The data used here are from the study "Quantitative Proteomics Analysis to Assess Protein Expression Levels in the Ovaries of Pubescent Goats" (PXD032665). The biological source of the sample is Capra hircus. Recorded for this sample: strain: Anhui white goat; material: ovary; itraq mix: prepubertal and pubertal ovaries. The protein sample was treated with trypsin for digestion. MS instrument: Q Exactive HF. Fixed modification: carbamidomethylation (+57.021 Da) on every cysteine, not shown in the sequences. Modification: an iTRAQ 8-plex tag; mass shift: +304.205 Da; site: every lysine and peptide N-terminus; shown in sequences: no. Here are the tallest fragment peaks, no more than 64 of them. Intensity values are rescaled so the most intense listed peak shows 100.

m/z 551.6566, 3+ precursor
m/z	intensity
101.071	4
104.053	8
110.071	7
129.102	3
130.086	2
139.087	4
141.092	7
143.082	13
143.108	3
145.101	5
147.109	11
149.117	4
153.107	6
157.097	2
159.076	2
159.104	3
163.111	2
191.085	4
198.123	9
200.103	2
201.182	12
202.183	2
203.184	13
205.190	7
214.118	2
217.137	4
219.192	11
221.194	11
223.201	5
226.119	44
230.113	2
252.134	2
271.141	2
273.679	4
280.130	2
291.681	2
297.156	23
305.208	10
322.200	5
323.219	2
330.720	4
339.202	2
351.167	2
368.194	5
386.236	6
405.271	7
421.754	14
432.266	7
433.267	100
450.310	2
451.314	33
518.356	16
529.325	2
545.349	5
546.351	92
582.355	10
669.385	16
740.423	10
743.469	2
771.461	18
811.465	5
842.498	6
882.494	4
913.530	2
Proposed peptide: QIPQAAASMK
Match probability: 0.99
Order not shown by the fragments: P3-Q4
Fragment ions: Q immonium = 101.071, M immonium = 104.053, internal-AA = 143.082, internal-AS = 159.076, internal-PQ-CO = 198.123, internal-QA = 200.103, internal-AAA = 214.118, internal-PQ = 226.119, internal-AAS = 230.113, y2++ = 291.681, internal-PQA = 297.156, cleaved tag = 305.208, internal-IPQ = 339.202, a1 = 405.271, b1 = 433.267, y1 = 451.314, a2 = 518.356, b2-NH3 = 529.325, b2 = 546.351, y2 = 582.355, y3 = 669.385, y4 = 740.423, a4 = 743.469, b4 = 771.461, y5 = 811.465, b5 = 842.498, y6 = 882.494, b6 = 913.530